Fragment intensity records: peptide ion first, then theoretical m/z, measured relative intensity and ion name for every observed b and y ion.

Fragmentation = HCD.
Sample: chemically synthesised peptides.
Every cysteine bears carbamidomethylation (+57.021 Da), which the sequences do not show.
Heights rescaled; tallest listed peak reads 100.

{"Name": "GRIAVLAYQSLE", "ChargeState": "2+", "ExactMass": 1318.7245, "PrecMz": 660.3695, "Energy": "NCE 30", "productMz": [148.060, 261.145, 341.224, 348.177, 398.251, 422.756, 476.235, 486.785, 497.319, 530.301, 610.404, 639.298, 681.441, 844.504, 972.562, 1059.595, 1172.679], "i": [31, 41, 12, 12, 4, 17, 10, 8, 29, 23, 40, 4, 100, 61, 53, 49, 7], "label": ["y1", "y2", "b7++", "y3", "b4", "b8++", "y4", "b9++", "b5", "b10++", "b6", "y5", "b7", "b8", "b9", "b10", "b11"]}

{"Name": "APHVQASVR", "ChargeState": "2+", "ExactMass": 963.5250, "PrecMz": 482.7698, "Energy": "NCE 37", "productMz": [169.097, 175.119, 274.187, 306.156, 361.219, 398.725, 405.224, 432.257, 447.251, 533.283, 560.315, 604.320, 659.383, 796.442, 893.495], "i": [7, 27, 1, 19, 5, 56, 4, 19, 17, 2, 83, 2, 100, 45, 2], "label": ["b2", "y1", "y2", "b3", "y3", "y7++", "b4", "y4", "y8++", "b5", "y5", "b6", "y6", "y7", "y8"]}

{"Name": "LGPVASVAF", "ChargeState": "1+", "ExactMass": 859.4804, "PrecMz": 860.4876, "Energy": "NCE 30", "productMz": [166.086, 237.123, 268.166, 367.234, 438.271, 525.303, 624.372, 690.382, 695.409], "i": [25, 16, 70, 26, 56, 33, 19, 28, 100], "label": ["y1", "y2", "b3", "b4", "b5", "b6", "b7", "y7", "b8"]}

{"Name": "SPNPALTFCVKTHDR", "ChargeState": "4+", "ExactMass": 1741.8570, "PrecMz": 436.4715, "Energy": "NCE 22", "productMz": [175.119, 185.092, 290.146, 299.135, 305.820, 328.677, 354.843, 378.212, 388.526, 396.188, 426.220, 427.205, 458.227, 467.225, 482.250, 520.265, 528.253, 531.761, 552.616, 580.309, 582.285, 638.827, 656.347, 674.346, 681.357, 722.872, 755.416, 915.447], "i": [5, 7, 2, 6, 4, 1, 12, 8, 18, 16, 6, 3, 50, 49, 25, 9, 6, 64, 3, 22, 100, 58, 4, 4, 5, 2, 2, 1], "label": ["y1", "b2", "y2", "b3", "y7+++", "y5++", "y8+++", "y6++", "y9+++", "b4", "y10+++", "y3", "y7++", "b5", "y12+++", "y13+++", "y4", "y8++", "y14+++", "b6", "y9++", "y10++", "y5", "y11++", "b7", "y12++", "y6", "y7"]}

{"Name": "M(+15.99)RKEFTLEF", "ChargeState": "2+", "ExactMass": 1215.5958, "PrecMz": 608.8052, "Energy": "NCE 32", "productMz": [166.086, 295.129, 354.679, 405.202, 461.744, 526.266, 535.287, 561.281, 708.350, 809.397, 922.482, 1051.524], "i": [100, 15, 9, 22, 26, 51, 19, 22, 28, 44, 43, 22], "label": ["y1", "y2", "b5++", "b6++", "b7++", "b8++", "y8++", "b4", "b5", "b6", "b7", "b8"]}

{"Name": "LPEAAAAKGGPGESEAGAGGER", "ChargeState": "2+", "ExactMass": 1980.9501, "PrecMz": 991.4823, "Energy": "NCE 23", "productMz": [175.119, 482.261, 546.263, 553.298, 617.300, 624.335, 679.818, 715.337, 750.856, 752.430, 809.452, 821.893, 833.375, 866.473, 886.414, 934.940, 962.417, 1116.492, 1149.590, 1173.513, 1230.535, 1358.630, 1365.664, 1429.667, 1500.704], "i": [9, 10, 8, 19, 12, 30, 6, 8, 14, 52, 16, 26, 17, 20, 16, 22, 6, 28, 11, 24, 100, 32, 5, 24, 16], "label": ["y1", "b5", "y6", "b6", "y7", "b7", "y15++", "y16++", "y17++", "b8", "b9", "y19++", "y9", "b10", "y20++", "y21++", "y10", "y12", "b13", "y13", "y14", "y15", "b15", "y16", "y17"]}

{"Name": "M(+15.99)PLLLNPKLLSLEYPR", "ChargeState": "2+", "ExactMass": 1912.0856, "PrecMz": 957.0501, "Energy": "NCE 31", "productMz": [175.119, 245.095, 272.172, 358.180, 435.235, 471.264, 564.278, 584.348, 608.358, 665.380, 677.362, 698.391, 764.394, 778.464, 835.006, 877.478, 883.532, 990.562, 1118.657, 1215.710, 1329.753, 1442.837, 1555.921, 1669.005], "i": [26, 29, 15, 41, 13, 29, 6, 11, 6, 7, 5, 10, 16, 11, 3, 19, 6, 18, 4, 100, 59, 40, 23, 5], "label": ["y1", "b2", "y2", "b3", "y3", "b4", "y4", "b5", "y10++", "y11++", "y5", "b6", "y6", "y13++", "y14++", "y7", "y15++", "y8", "y9", "y10", "y11", "y12", "y13", "y14"]}

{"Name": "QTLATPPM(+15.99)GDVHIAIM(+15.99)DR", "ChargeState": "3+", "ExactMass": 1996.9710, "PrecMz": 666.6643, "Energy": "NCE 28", "productMz": [175.119, 230.114, 343.198, 414.235, 436.226, 485.761, 550.265, 621.302, 645.302, 693.829, 734.387, 742.355, 792.879, 828.398, 871.445, 884.940, 1386.650], "i": [3, 10, 3, 2, 2, 6, 2, 8, 2, 13, 6, 100, 18, 8, 4, 6, 2], "label": ["y1", "b2", "b3", "b4", "y7++", "y8++", "y4", "y5", "y11++", "y12++", "y6", "y13++", "y14++", "y15++", "y7", "y16++", "y12"]}

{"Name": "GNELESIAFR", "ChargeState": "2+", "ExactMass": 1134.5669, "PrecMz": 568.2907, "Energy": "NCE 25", "productMz": [172.072, 175.119, 301.114, 322.187, 393.224, 414.198, 418.237, 482.759, 506.309, 539.780, 543.241, 593.341, 630.273, 722.383, 743.357, 835.467, 964.510], "i": [33, 7, 51, 12, 35, 13, 1, 2, 14, 1, 5, 65, 2, 100, 1, 49, 17], "label": ["b2", "y1", "b3", "y2", "y3", "b4", "y7++", "y8++", "y4", "y9++", "b5", "y5", "b6", "y6", "b7", "y7", "y8"]}

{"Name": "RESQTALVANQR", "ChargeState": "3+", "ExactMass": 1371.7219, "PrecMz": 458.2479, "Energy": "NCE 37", "productMz": [175.119, 251.124, 286.151, 301.648, 303.178, 373.183, 417.220, 488.258, 501.242, 544.296, 587.326, 602.289, 673.326, 700.410, 771.447, 786.410, 872.495, 885.479], "i": [34, 3, 17, 4, 7, 10, 27, 100, 23, 1, 71, 36, 57, 39, 7, 28, 1, 2], "label": ["y1", "b4++", "b2", "b5++", "y2", "b3", "y3", "y4", "b4", "y10++", "y5", "b5", "b6", "y6", "y7", "b7", "y8", "b8"]}

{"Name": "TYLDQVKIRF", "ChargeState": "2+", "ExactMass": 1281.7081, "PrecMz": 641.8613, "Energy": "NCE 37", "productMz": [166.086, 265.118, 322.187, 378.202, 395.750, 435.271, 453.264, 493.229, 509.806, 559.322, 563.366, 591.338, 621.288, 662.435, 720.356, 790.493, 905.520, 1018.604, 1181.668], "i": [8, 80, 23, 6, 4, 25, 17, 6, 19, 2, 56, 8, 1, 48, 1, 79, 100, 90, 6], "label": ["y1", "b2", "y2", "b3", "y6++", "y3", "y7++", "b4", "y8++", "b9++", "y4", "y9++", "b5", "y5", "b6", "y6", "y7", "y8", "y9"]}

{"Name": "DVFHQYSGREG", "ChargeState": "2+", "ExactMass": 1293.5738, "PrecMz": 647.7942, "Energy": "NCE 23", "productMz": [215.103, 362.171, 418.204, 467.212, 467.706, 499.230, 505.237, 540.747, 545.757, 590.281, 610.278, 627.289, 668.300, 790.352, 796.358, 877.384, 933.417, 934.405, 1080.486], "i": [16, 4, 11, 99, 31, 37, 24, 100, 16, 27, 24, 33, 55, 12, 61, 3, 28, 6, 8], "label": ["b2", "b3", "y4", "y8++", "b8++", "b4", "y5", "y9++", "b9++", "y10++", "b10++", "b5", "y6", "b6", "y7", "b7", "y8", "b8", "y9"]}